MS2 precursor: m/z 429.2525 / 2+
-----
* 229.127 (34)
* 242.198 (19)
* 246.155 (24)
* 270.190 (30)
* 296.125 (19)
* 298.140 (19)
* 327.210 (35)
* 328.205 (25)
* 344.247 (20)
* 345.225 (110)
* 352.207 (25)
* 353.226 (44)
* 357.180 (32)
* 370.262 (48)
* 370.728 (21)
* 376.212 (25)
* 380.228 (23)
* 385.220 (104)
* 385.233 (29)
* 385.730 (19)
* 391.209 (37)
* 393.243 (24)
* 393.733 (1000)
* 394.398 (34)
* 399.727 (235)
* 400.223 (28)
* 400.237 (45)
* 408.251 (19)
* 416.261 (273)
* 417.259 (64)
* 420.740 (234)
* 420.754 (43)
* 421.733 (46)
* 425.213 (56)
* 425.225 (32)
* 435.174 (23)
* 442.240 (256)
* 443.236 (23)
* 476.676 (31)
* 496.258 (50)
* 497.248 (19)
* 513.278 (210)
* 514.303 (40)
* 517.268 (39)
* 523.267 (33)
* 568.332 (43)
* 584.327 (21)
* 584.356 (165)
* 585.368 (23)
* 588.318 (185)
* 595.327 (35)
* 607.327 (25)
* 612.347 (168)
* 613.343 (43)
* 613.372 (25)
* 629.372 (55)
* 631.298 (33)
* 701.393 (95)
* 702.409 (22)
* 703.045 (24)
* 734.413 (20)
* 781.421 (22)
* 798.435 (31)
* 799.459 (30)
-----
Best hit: RLGDAVRA
How sure: 0.99
Modifications: none; Bond coverage: 6 of 7; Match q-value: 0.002; Source protein: Inter alpha-trypsin inhibitor, heavy chain 4 (Itih4, A6X935); Location: 649-656; Organism: Mus musculus; Stretches of unproven order: R7-A8
Fragment assignments: 229.13 y2-NH3, 242.20 a2, 246.16 y2, 270.19 b2, 327.21 b3, 345.23 y3, 376.21 b7-NH3++, 416.26 y4, 420.74 precursor-NH3++, 425.21 b4-NH3, 442.24 b4, 513.28 b5, 612.35 b6, 701.39 y7

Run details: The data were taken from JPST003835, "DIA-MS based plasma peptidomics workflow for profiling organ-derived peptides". Organism: Mus musculus. Sample conditions: material: plasma; extract: endogenous peptide extract. Data were acquired on peptides that had not been treated with a protease. Source instrument: timsTOF HT.